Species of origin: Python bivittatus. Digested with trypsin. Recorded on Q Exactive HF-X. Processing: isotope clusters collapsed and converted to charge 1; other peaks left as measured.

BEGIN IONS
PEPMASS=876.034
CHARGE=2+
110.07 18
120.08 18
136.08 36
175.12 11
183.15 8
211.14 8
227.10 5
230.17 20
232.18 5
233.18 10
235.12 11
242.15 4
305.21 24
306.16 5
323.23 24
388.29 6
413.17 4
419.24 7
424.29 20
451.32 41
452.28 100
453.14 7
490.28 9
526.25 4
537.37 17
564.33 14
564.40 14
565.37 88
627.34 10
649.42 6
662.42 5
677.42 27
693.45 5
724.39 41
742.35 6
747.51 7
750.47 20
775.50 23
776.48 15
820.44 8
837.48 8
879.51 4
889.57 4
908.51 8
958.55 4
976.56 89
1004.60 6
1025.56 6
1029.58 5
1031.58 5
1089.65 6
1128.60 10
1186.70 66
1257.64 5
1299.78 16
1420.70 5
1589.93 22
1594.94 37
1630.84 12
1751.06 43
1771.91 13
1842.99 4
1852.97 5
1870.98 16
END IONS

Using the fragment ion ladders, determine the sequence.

The precursor has m/z 876.034 and charge 2+, which gives a neutral mass of 1750.053 Da.

y ladder as read from the C-terminus, with water plus a proton (19.018) as the base:
y1 451.32: +432.30 = K(+304.21)
y2 564.40: +113.08 = L/I
y3 693.45: +129.05 = E
y4 750.47: +57.02 = G
y5 879.51: +129.04 = E
y6 976.56: +97.05 = P
y7 1089.65: +113.09 = L/I
y8 1186.70: +97.05 = P
y9 1299.78: +113.08 = L/I
Going from the last y ion to the whole peptide (MH+): 451.28 = F with the terminal +304.21

b series, read from the N-terminus, starting from a proton (1.007):
b1 452.28: +451.27 = F with the terminal +304.21
b2 565.37: +113.09 = L/I
b3 662.42: +97.05 = P
b4 775.50: +113.08 = L/I

Assigned peptide [TMTpro]-FIPLPEGELK[TMTpro], theoretical mass 1750.053 Da. These steps cannot tell L from I.

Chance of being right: 99%
Assignments:
- y1, 451.32
- y2, 564.40
- y3, 693.45
- y4, 750.47
- y5, 879.51
- y6, 976.56
- y7, 1089.65
- y8, 1186.70
- y9, 1299.78
- b1, 452.28
- b2, 565.37
- b3, 662.42
- b4, 775.50
- y6-18, 958.55
- a1, 424.29
- a2, 537.37
- a4, 747.51
- precursor, 1751.06
- internal IP-28, 183.15
- internal IP, 211.14
- internal PE, 227.10
- internal PEGE, 413.17
- internal PEGEL, 526.25
- immonium F, 120.08
- cleaved tag, 305.21